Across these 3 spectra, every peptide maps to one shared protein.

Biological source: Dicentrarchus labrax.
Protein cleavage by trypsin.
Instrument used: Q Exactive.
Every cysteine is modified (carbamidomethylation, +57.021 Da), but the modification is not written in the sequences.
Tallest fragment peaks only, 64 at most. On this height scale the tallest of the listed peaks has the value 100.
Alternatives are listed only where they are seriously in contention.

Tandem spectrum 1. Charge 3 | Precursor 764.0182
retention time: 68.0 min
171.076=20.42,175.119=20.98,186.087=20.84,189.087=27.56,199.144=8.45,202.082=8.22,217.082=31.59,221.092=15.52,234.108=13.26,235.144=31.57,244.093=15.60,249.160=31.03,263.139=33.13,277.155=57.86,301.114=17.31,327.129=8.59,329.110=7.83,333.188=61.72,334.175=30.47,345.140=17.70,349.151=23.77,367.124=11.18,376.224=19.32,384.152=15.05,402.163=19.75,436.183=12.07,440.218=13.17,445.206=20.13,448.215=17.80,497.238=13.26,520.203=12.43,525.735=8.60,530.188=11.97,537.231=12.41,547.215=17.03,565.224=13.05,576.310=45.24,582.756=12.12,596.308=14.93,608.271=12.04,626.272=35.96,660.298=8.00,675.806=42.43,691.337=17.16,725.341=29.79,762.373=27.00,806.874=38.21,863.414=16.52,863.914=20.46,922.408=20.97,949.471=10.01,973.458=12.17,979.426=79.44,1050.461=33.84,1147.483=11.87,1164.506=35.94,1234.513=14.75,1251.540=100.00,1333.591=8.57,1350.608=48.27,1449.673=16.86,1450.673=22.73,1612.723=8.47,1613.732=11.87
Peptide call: TDQGYLYVVSNAGCADKDSAR (99%)
Matched peaks:
y1 175.119
int(QG) 186.087
a2 189.087
int(VV) 199.144
int(SN) 202.082
b2 217.082
int(GY) 221.092
int(YV-CO) 235.144
int(DQ) 244.093
int(YL-CO) 249.160
int(YV) 263.139
int(YL) 277.155
int(DQG) 301.114
b3-H2O 327.129
y3 333.188
int(GYL) 334.175
b3 345.140
int(QGY) 349.151
int(LYV) 376.224
b4-H2O 384.152
b4 402.163
int(YLY) 440.218
y4 448.215
int(GYLY) 497.238
y10++ 525.735
a5 537.231
b5-H2O 547.215
b5 565.224
y5 576.310
y11++ 582.756
y12++ 626.272
b6-H2O 660.298
y13++ 675.806
y6 691.337
y14++ 725.341
y7 762.373
y15++ 806.874
y16++ 863.414
y16++ M+1 863.914
y8 922.408
y18++ 973.458
y9 979.426
y10 1050.461
y11-NH3 1147.483
y11 1164.506
y12-NH3 1234.513
y12 1251.540
y13-NH3 1333.591
y13 1350.608
y14 1449.673
y14 M+1 1450.673

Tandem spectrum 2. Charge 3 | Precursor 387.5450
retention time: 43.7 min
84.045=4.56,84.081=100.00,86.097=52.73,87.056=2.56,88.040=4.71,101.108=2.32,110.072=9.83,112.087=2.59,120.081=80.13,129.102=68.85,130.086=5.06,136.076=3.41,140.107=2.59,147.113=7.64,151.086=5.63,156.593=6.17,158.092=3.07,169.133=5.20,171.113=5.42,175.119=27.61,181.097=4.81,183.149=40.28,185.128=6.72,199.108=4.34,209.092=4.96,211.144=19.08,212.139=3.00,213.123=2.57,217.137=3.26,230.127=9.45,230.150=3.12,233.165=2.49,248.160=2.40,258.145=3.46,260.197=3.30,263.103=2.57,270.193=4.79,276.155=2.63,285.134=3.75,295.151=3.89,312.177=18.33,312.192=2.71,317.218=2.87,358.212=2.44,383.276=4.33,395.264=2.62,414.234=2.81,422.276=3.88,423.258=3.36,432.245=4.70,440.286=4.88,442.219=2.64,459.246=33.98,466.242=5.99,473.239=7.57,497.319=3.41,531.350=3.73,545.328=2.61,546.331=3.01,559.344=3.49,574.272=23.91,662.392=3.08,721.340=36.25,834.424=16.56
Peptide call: KTPLFDFHR (99%)
Matched peaks:
immonium K-NH3 84.081
immonium L/I 86.097
immonium D 88.040
a1 101.108
immonium H 110.072
immonium R-NH3 112.087
immonium F 120.081
y2++ 156.593
y1-NH3 158.092
int(TP-CO) 171.113
y1 175.119
int(TP-H2O) 181.097
int(PL-CO) 183.149
int(TP) 199.108
int(PL) 211.144
b2-H2O 212.139
b2-NH3 213.123
y3++ 230.127
b2 230.150
int(FD) 263.103
int(FH) 285.134
y2-NH3 295.151
y2 312.177
int(TPL) 312.192
int(PLF) 358.212
b4-H2O 422.276
b4-NH3 423.258
b4 440.286
y3-NH3 442.219
y3 459.246
y7++ 466.242
int(PLFD) 473.239
y4 574.272
y5 721.340
y6 834.424

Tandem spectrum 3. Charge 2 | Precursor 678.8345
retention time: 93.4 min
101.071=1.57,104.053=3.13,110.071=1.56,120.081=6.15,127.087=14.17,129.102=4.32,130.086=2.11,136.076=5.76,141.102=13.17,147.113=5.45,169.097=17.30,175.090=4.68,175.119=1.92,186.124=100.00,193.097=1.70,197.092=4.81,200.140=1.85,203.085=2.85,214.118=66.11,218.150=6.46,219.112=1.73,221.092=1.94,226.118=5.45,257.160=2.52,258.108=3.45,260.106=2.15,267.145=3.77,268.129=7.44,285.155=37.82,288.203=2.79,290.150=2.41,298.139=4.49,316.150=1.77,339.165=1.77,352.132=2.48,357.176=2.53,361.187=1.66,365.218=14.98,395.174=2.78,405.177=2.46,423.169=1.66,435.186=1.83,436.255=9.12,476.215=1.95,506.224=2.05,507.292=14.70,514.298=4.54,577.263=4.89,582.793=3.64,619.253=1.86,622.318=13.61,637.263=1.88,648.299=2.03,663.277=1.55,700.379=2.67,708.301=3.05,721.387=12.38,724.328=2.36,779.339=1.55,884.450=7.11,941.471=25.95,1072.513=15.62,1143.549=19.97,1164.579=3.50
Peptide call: NVAMGYVDAAFAK (99%)
Matched peaks:
immonium M 104.053
immonium F 120.081
y1-H2O 129.102
y1-NH3 130.086
immonium Y 136.076
y1 147.113
int(AM-CO) 175.090
a2 186.124
int(GY-CO) 193.097
b2-NH3 197.092
y2-H2O 200.140
int(AM) 203.085
b2 214.118
y2 218.150
int(AF) 219.112
int(GY) 221.092
a3 257.160
int(DAA) 258.108
int(AMG) 260.106
b3-H2O 267.145
b3-NH3 268.129
b3 285.155
int(AAF) 290.150
int(MGY) 352.132
int(VDAA) 357.176
int(AAFA) 361.187
y3 365.218
int(DAAF) 405.177
int(AMGY) 423.169
int(GYVD) 435.186
y4 436.255
y5 507.292
b6-NH3 619.253
y6 622.318
y7 721.387
y8 884.450
y9 941.471
y10 1072.513
y11 1143.549

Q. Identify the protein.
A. Aminomethyltransferase (amt, A0A8P4G6J8).

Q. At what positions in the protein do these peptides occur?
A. KTPLFDFHR (112-120), TDQGYLYVVSNAGCADKDSAR (212-232), NVAMGYVDAAFAK (436-448).

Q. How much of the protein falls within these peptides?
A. Sequence coverage is 9% (43 of 479 residues).